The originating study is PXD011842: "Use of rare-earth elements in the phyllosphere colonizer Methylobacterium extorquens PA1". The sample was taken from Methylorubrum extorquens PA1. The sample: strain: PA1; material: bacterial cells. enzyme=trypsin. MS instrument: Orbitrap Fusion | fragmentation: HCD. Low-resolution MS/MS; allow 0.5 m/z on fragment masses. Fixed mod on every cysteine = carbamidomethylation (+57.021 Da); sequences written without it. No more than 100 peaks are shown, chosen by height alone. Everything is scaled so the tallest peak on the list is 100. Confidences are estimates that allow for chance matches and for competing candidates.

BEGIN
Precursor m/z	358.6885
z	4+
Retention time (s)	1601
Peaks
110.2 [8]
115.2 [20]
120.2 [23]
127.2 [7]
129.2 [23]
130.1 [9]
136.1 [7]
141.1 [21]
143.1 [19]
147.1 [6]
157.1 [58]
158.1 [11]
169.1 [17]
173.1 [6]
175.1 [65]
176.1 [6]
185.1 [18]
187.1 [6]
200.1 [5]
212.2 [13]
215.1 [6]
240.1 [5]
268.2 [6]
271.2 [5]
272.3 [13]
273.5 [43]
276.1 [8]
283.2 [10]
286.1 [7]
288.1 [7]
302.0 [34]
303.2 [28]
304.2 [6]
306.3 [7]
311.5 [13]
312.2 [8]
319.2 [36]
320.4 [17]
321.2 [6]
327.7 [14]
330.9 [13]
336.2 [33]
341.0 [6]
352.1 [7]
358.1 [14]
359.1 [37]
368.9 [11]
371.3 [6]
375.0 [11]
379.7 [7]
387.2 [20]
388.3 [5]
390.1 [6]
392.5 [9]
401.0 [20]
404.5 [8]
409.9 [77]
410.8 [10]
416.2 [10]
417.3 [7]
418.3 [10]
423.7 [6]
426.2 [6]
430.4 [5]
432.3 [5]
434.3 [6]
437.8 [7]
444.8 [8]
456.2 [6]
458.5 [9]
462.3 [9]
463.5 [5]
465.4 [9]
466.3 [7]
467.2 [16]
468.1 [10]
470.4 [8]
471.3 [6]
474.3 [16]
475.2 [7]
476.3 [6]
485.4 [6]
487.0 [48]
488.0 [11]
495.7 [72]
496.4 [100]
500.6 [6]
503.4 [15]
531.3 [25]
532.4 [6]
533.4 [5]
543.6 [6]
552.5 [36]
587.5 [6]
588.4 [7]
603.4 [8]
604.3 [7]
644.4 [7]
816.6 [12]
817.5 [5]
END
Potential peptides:
  EGAAIGDFKRPDR, 99%
Mods: none
Calculated monoisotopic mass: 1430.7266 Da
Mass error: -1.2 ppm
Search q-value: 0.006
Precursor neutral mass: 1430.725 Da
Stretches of unproven order: E1-G2, K9-R10, P11-D12
Peaks accounted for: y1 (175.1), y3 (387.2), y5^2 (336.2), y6^2 (409.9), y6^3 (273.5), y7^2 (467.2), y8^2 (495.7), y9^2 (552.5), y10^3 (392.5), y11^3 (416.2), b2 (187.1), y1-18 (157.1), b2-18 (169.1), b3-18 (240.1), imm(F) (120.2), y3 iso1 (388.3)